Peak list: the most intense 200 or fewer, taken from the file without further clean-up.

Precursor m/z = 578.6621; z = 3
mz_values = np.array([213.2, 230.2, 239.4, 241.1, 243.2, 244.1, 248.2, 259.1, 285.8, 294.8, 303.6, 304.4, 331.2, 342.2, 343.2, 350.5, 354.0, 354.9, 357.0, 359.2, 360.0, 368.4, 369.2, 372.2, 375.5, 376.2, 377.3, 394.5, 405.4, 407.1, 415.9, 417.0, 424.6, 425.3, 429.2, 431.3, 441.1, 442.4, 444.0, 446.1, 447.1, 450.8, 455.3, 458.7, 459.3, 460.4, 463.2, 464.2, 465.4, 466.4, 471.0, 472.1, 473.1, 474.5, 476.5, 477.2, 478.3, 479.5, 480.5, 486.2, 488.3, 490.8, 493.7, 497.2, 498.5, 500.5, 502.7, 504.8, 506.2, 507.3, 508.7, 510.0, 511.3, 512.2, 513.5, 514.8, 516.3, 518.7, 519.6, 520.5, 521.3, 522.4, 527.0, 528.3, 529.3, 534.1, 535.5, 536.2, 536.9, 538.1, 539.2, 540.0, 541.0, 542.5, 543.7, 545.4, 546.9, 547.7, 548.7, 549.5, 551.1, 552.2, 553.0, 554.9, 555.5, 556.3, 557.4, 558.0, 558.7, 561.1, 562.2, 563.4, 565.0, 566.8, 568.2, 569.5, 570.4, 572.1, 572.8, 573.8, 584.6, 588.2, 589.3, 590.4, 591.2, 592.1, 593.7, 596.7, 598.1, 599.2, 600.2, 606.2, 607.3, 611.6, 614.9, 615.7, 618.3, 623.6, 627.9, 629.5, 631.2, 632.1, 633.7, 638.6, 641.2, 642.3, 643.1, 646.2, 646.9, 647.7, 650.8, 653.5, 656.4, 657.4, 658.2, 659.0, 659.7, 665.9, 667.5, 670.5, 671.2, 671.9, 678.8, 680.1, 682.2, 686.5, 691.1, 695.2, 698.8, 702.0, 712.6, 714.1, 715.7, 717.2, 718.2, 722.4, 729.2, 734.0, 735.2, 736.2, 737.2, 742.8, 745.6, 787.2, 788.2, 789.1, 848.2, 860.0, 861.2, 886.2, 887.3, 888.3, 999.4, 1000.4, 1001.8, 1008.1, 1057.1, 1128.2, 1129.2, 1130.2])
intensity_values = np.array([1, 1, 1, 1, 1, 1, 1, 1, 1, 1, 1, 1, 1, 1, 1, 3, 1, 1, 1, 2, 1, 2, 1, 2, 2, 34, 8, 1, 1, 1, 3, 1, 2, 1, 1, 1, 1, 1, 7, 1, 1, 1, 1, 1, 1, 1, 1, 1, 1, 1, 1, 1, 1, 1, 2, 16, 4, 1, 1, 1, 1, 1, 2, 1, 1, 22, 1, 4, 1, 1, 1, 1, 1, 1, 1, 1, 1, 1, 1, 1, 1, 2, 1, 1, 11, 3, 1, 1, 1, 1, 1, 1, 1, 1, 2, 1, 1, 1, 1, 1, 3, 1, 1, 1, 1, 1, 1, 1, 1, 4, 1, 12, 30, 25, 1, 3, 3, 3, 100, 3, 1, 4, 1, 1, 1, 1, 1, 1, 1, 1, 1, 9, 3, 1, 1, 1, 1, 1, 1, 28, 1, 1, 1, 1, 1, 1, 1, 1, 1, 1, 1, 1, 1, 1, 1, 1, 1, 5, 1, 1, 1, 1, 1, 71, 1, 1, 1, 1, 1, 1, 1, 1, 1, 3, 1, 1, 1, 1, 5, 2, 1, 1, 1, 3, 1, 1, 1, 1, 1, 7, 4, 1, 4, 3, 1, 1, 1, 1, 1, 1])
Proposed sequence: (+229.16)-EWLEVLEETK(+229.16)
Chance of being right: 0.99
Elemental formula: C74[13C]8H130N14[15N]2O24; Calculated mass: 1732.9653 Da; Error: -0.5 ppm; Matched intensity: 66%; Bonds covered: 6 of 9; Protein match: Exocyst complex component 8 (Exoc8, Q6PGF7); Protein positions: 263-272; Measured neutral mass: 1732.964 Da; Stretches of unproven order: E1-E4
Assignments: y1 (376.2), y1 13C (377.3), y2 (477.2), y2 13C (478.3), b6^2 (500.5), b7^2 (565.0), prec-H2O^3 (572.8), y3-H2O (588.2), y3-H2O 13C (589.3), y3 (606.2), y3 13C (607.3), b8^2 (629.5), b9^2 (680.1), y4-H2O (717.2), y4-H2O 13C (718.2), y4 (735.2), y4 13C (736.2), b4 (787.2), b4 13C (788.2), b5 (886.2), b5 13C (887.3), b6 (999.4), b6 13C (1000.4)

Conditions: The sample analysed here came from Mus musculus. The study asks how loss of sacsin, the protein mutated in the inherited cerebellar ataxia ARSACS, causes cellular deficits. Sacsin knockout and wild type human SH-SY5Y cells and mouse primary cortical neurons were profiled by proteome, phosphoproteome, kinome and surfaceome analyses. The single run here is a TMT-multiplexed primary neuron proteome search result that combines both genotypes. Peptides were produced with trypsin as the protease. The technique used to fragment the peptides was CID. The fragment scans are low resolution (about ±0.5 m/z).